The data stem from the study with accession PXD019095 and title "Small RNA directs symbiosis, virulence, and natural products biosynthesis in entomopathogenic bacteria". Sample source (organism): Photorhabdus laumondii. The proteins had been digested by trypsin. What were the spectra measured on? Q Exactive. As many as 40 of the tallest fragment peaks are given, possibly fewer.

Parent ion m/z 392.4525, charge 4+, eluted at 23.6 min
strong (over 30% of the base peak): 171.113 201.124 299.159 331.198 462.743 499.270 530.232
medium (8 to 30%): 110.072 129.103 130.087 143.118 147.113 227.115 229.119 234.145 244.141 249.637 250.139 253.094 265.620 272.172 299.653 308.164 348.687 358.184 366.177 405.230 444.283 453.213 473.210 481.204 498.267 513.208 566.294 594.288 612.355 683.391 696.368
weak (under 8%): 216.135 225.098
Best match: SRNDGLDIDHIPSK
Confidence in the match: secure, 99%
Chemical formula: C65H107N21O24
Theoretical neutral mass: 1565.7798 Da
Share of listed intensity explained: 74%
Cleavages seen: 11 of 13
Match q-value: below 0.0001
From protein: Killer protein of pyocin s3 (GPY51_16160, A0A6L9JUP4)
Residues: 441-454
Peak assignments: 147.113 y1 | 234.145 y2 | 331.198 y3 | 444.283 y4 | 696.368 y6 | 348.687 y6^2+ | 405.230 y7^2+ | 462.743 y8^2+ | 244.141 b2 | 358.184 b3 | 473.210 b4 | 530.232 b5 | 265.620 b5^2+ | 129.103 y1-18 | 130.087 y1-17 | 216.135 y2-18 | 227.115 b2-17 | 513.208 b5-17 | 143.118 int GL-28 | 171.113 int GL | 201.124 int LD-28 | 225.098 int DH-28 | 229.119 int LD | 253.094 int DH | 366.177 int IDH | 481.204 int DIDH | 110.072 H immonium